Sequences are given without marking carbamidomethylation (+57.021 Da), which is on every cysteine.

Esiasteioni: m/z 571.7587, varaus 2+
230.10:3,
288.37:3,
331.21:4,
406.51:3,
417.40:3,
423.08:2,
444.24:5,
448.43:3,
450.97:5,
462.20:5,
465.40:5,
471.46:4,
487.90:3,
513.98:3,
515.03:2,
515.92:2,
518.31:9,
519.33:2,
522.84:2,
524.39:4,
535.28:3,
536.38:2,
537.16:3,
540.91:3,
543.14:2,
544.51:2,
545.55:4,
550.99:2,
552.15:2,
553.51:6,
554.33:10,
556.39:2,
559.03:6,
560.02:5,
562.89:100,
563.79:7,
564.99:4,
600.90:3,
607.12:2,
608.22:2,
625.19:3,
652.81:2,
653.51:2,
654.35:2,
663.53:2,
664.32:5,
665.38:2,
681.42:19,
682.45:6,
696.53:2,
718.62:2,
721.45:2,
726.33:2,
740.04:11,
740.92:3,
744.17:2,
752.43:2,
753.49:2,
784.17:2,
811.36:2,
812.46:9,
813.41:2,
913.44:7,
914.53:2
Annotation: 230.10 (b2), 288.37 (y2), 331.21 (b3), 417.40 (y3), 444.24 (b4-H2O), 462.20 (b4), 518.31 (y4), 519.33 (y4 13C), 562.89 (p-H2O 2+), 625.19 (b5), 664.32 (y5-NH3), 665.38 (y5-NH3 13C), 681.42 (y5), 682.45 (y5 13C), 726.33 (b6), 812.46 (y6), 813.41 (y6 13C), 913.44 (y7), 914.53 (y7 13C)
Leading candidate: DNTMYTEIR
Match probability: 99%
Modified residues: none
Elemental formula: C47H75N13O18S
Precursor mass error: -4.0 ppm
Bonds covered: 6 of 8
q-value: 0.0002
Residues whose order the peaks leave open: D1-N2, I8-R9

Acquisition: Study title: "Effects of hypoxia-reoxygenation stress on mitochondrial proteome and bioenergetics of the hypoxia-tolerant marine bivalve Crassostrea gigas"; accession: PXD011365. Organism: Magallana gigas. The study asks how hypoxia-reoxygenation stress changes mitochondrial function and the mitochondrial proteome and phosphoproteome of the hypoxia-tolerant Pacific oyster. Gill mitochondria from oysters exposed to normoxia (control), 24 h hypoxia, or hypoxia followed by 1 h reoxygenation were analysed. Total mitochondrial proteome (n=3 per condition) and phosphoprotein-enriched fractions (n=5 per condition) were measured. Sample conditions: material: gill mitochondria; extract: phosphoprotein-enriched mitochondrial proteins. Cleaved with trypsin. Fragment m/z values are accurate only to about 0.5.